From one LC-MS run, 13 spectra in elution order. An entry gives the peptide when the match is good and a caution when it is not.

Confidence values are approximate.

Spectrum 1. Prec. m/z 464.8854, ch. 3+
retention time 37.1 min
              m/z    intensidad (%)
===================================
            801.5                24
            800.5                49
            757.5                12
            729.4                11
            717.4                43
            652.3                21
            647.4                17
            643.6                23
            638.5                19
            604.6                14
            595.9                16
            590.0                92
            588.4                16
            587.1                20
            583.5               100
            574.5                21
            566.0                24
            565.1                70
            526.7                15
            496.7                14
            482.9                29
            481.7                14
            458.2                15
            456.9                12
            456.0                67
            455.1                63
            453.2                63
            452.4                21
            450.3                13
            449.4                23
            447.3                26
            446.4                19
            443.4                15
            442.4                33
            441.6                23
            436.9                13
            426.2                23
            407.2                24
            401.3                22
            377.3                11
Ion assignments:
- 377.3: y7(2+)
- 583.5: y11(2+)
- 647.4: y12(2+) +Q
- 526.7: y10(2+) or b11(2+)
Candidates, best first:
  VQISPDSGGLPER with a calcium ion in place of two protons (+37.947 Da); the site is not settled	unlikely, 30%
Neutral mass: 1391.634 Da

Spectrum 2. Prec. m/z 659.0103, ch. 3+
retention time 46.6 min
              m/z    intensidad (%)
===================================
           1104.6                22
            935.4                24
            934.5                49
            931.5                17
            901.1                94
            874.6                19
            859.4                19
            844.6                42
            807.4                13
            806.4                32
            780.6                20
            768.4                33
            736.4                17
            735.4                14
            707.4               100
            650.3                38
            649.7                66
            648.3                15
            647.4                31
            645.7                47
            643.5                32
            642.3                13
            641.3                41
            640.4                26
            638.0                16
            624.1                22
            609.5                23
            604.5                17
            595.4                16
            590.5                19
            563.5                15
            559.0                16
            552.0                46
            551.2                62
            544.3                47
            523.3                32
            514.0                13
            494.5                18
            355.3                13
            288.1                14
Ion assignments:
- 288.1: y2 +IR
- 544.3: y4 +QQ
- 643.5: y5 +V
- 859.4: y7 +DT
- 494.5: y9(2+) +GA
- 604.5: y11(2+) +YG
- 768.4: b6
- 931.5: b7 +Y
- 559.0: b10(2+) +GGA
- 780.6: b14(2+)
- 844.6: b15(2+) +Q
- 901.1: b16(2+) +I
- 595.4: y11-18(2+)
- 707.4: b13-18(2+)
Candidates, best first:
  (+57.02)-VRPC(+57.02)VVYGGADTVQQIR	likely, 65%
Neutral mass: 1974.009 Da

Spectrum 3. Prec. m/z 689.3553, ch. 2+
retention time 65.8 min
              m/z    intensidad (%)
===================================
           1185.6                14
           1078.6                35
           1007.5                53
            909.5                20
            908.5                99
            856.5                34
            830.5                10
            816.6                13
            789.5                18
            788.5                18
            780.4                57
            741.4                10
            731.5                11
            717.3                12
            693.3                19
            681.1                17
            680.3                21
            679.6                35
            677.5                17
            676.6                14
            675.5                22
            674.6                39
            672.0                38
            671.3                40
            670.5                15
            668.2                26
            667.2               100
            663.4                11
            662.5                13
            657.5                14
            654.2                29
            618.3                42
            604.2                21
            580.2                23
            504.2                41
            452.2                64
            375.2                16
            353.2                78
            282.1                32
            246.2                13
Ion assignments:
- 246.2: y2 +AR
- 375.2: y3 +E
- 504.2: y4 +E
- 667.2: y5 +Y
- 780.4: y6 +I
- 908.5: y7 +Q
- 1007.5: y8 +V
- 1078.6: y9 +A
- 282.1: b2-18
- 353.2: b3-18
- 452.2: b4-18
- 580.2: b5-18
- 693.3: b6-18
- 856.5: b7-18
- 1185.6: b10-18
- 680.3: prec-18(2+)
- 668.2: y5 13C
- 909.5: y7 13C
Candidates, best first:
  E(+57.02)LAVQIYEEAR	possible, 60%
Neutral mass: 1376.696 Da

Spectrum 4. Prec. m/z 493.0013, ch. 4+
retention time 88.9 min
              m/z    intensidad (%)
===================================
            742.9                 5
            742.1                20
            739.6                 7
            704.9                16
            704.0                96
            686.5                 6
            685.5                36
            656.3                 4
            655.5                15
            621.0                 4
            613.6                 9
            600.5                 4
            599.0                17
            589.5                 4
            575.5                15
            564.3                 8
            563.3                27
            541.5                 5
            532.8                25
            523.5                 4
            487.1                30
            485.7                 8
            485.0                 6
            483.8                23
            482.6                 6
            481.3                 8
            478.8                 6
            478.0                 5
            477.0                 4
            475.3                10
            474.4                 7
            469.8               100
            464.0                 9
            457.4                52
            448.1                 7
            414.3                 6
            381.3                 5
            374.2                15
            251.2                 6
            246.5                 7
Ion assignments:
- 374.2: y3 +QAR
- 487.1: y4 +L
- 600.5: y5 +I
- 483.8: y8(2+) +AQE(+37.95)
- 541.5: y9(2+) +D
- 599.0: y10(2+) +D
- 655.5: y11(2+) +L
- 704.0: y12(2+) +P
- 739.6: y13(2+) +A
- 251.2: b2 +HL
- 563.3: b5 +LQA
- 685.5: b12(2+)
- 742.1: b13(2+) +I
- 564.3: b5 13C
Candidates, best first:
  HLLQAPLDDAQEILQAR, carrying a calcium ion in place of two protons (+37.947 Da) at an undetermined site	probable, 90%
Neutral mass: 1967.976 Da

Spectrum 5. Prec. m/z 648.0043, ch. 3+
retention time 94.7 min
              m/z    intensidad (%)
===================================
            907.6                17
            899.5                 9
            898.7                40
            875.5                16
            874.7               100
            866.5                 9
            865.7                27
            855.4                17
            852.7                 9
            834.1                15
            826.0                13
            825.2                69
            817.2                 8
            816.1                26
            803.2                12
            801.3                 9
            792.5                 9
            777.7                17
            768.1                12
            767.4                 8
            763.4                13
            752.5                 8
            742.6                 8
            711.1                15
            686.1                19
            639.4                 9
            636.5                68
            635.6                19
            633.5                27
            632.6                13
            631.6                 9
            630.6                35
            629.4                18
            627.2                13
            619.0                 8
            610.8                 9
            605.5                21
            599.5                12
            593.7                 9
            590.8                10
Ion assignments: none
Candidates, best first: no confident match
Neutral mass: 1940.991 Da

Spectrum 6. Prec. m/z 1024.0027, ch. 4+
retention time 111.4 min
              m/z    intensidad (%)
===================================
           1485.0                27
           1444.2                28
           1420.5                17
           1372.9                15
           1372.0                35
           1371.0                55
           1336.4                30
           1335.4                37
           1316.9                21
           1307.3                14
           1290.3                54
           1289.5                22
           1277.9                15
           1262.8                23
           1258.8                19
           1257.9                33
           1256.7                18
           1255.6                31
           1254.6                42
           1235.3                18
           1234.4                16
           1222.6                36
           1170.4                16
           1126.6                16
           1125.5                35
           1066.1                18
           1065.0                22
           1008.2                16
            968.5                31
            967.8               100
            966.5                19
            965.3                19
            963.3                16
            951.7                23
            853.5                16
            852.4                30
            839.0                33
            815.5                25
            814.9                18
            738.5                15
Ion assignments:
- 852.4: y6
- 965.3: y7 +L
- 1125.5: y8 +C(+57.02)
- 1254.6: y9 +E
- 1234.4: b23(2+)
- 1277.9: b24(2+) +S
- 1335.4: b25(2+) +D
- 1371.0: b26(2+) +A
- 1420.5: b27(2+) +V
- 1485.0: b28(2+) +E
- 1126.6: y8 13C
- 1255.6: y9 13C
Candidates, best first:
  IIPTLEEGLQLPSPTATSQLPLESDAVEC(+57.02)LNYQHYK and a potassium ion in place of a proton (+37.956 Da), position not fixed by the fragments	possible, 40%
Neutral mass: 4091.982 Da

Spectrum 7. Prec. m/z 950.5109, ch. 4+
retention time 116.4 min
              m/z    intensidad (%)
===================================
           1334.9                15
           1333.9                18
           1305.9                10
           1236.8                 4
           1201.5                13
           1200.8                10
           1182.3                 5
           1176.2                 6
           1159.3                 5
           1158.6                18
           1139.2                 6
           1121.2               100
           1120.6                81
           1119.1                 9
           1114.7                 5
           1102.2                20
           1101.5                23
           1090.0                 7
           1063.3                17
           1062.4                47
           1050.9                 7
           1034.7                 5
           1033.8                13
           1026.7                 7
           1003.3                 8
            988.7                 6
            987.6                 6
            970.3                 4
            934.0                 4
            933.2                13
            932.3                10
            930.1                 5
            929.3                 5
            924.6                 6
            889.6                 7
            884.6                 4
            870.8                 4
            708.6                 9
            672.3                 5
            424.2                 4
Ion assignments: none
Candidates, best first: no peptide assigned
Neutral mass: 3798.014 Da

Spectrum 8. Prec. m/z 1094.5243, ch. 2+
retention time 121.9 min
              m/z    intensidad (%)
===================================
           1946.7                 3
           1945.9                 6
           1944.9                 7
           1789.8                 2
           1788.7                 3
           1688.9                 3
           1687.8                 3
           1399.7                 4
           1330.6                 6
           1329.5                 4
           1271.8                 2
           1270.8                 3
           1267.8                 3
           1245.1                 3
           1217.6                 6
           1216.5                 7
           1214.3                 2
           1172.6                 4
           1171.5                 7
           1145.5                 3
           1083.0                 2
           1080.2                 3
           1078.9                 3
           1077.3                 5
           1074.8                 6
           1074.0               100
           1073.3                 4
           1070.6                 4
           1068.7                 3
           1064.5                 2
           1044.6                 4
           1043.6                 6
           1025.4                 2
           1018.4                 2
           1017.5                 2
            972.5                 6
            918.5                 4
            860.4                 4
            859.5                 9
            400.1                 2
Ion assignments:
- 859.5: y8
- 972.5: y9 +I
- 1043.6: y10 +A
- 1171.5: y11 +Q
- 1270.8: y12 +V
- 1399.7: y13 +E
- 1687.8: y15 +C(+57.02)Q
- 918.5: b7
- 1017.5: b8 +V
- 1145.5: b9 +Q
- 1216.5: b10 +A
- 1329.5: b11 +I
- 1788.7: b15
- 1944.9: b17 +GV
- 860.4: y8 13C
- 1044.6: y10 13C
- 1172.6: y11 13C
- 1217.6: b10 13C
- 1271.8: y12 13C
- 1688.9: y15 13C
- 1789.8: b15 13C
- 1945.9: b17 13C
Candidates, best first:
  (+57.02)-NSEIC(+57.02)QEVQAIC(+57.02)DALGVPK	likely, 70%
Neutral mass: 2187.034 Da

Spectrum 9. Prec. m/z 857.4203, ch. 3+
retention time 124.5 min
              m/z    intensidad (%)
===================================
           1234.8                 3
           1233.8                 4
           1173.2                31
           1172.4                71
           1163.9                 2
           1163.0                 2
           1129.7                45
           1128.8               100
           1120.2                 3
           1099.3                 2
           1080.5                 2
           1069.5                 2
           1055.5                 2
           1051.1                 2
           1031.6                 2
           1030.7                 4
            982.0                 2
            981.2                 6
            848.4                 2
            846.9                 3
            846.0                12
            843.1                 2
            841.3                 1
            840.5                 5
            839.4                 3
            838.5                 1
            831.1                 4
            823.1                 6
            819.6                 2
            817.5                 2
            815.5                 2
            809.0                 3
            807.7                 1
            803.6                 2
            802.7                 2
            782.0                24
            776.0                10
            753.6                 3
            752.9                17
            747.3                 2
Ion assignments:
- 981.2: y17(2+)
- 1030.7: y18(2+) +V
- 1128.8: y20(2+) +PV
- 1172.4: y21(2+) +S
- 840.5: b15(2+)
Candidates, best first:
  NLSPVVSNELLEQAFSQFGPVEK with a calcium ion in place of two protons (+37.947 Da) (unlocalised)	unlikely, 30%
Neutral mass: 2569.239 Da

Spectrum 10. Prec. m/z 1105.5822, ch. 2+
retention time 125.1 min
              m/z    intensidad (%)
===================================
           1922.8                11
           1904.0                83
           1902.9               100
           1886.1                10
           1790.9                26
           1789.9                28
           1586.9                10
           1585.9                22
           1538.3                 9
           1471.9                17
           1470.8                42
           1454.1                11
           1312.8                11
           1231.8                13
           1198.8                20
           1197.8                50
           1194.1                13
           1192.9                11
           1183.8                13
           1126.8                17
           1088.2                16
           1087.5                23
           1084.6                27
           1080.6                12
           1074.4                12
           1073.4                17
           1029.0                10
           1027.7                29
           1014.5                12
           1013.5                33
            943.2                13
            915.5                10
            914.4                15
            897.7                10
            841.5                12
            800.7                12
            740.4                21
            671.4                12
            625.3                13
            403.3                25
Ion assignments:
- 671.4: y6
- 800.7: y7 +E
- 914.4: y8 +N
- 1027.7: y9 +L
- 1126.8: y10 +V
- 1197.8: y11 +A
- 1312.8: y12 +D
- 1470.8: y14 +TG
- 1585.9: y15 +D
- 1789.9: y17 +GF
- 1902.9: y18 +L
- 625.3: b5
- 740.4: b6 +D
- 841.5: b7 +T
- 1013.5: b9 +GD
- 1084.6: b10 +A
- 1183.8: b11 +V
- 1922.8: b18
- 897.7: y8-17
- 1886.1: y18-17
- 943.2: y18-18(2+)
- 403.3: b3-18
- 915.5: y8 13C
- 1014.5: b9 13C
- 1198.8: y11 13C
- 1471.9: y14 13C
- 1586.9: y15 13C
- 1790.9: y17 13C
- 1904.0: y18 13C
Candidates, best first:
  (+57.02)-HILGFDTGDAVLNEAAQILR	possible, 50%
  H(+57.02)ILGFDTGDAVLNEAAQILR	unlikely, 20%
Positional isomers that this scan does not fully resolve.
Neutral mass: 2209.150 Da

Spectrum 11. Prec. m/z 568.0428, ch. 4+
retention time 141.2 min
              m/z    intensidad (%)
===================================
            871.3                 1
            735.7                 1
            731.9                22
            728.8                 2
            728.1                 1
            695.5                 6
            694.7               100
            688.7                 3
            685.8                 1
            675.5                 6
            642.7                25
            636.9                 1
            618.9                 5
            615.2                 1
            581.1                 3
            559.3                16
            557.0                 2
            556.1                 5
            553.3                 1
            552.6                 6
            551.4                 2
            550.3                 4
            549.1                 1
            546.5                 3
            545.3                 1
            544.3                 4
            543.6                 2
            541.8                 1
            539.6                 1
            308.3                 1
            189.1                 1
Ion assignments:
- 544.3: y10(2+)
- 675.5: b14(2+)
- 694.7: b15-18(2+)
Candidates, best first:
  STGVALSIAVGLLEGTFPNTGAR and a calcium ion in place of two protons (+37.947 Da), position not fixed by the fragments	possible, 40%
Neutral mass: 2268.142 Da

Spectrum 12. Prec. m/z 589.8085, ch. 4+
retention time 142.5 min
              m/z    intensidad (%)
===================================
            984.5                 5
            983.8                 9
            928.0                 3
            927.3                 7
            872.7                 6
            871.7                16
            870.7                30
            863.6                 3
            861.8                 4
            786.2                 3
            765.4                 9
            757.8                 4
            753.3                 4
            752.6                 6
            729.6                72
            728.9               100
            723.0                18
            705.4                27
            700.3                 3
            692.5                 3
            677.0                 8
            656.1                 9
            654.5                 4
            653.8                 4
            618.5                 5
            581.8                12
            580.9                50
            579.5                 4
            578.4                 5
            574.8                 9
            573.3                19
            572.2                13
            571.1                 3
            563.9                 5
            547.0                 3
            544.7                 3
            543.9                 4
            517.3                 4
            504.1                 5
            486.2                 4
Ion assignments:
- 517.3: y5
- 765.4: y14(2+)
- 870.7: y16(2+) +PI
- 983.8: y18(2+) +LL
- 578.4: b11(2+)
Candidates, best first:
  TAAFLLPILSQIYTDGPGEALK and a calcium ion in place of two protons (+37.947 Da), position not fixed by the fragments	possible, 40%
Neutral mass: 2355.205 Da

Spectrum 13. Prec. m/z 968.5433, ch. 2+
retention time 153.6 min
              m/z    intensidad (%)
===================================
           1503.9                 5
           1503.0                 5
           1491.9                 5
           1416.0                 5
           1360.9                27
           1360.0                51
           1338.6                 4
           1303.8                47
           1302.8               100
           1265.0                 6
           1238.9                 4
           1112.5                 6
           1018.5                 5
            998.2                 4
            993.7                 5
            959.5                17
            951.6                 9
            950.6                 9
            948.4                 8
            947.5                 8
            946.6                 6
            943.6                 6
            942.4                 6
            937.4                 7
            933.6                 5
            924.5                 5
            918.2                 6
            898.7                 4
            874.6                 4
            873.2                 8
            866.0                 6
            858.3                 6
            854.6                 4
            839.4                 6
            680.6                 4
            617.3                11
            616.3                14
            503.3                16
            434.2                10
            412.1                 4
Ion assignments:
- 993.7: y8
- 1302.8: y11 +PVI
- 1416.0: y12 +I
- 1503.0: y13 +S
- 434.2: b4
- 943.6: b9
- 503.3: b5-18
- 616.3: b6-18
- 959.5: prec-18(2+)
- 1303.8: y11 13C
- 1503.9: y13 13C
Candidates, best first:
  (+57.02)-TGAFSIPVIQIVYETLK	unlikely, 30%
Neutral mass: 1935.072 Da

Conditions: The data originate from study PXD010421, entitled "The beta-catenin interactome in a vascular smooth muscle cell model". The sample comes from Rattus norvegicus. Affinity purification of beta-catenin from rat aortic vascular smooth muscle cells (A10) followed by LC-MS/MS to identify novel beta-catenin interacting proteins. Anti-beta-catenin immunoprecipitates were compared with pre-immune rabbit serum negative control pull-downs from separate biological replicates. The sample: strain: A10 (ATCC CRL-1476); material: aortic vascular smooth muscle cells; medium: high glucose DMEM with 10% fetal bovine serum; treatment: rabbit serum control pull-down; extract: immunoprecipitate eluate. Protease: trypsin. Instrument: LTQ Orbitrap Elite, CID. The fragment scans are low resolution (about ±0.5 m/z).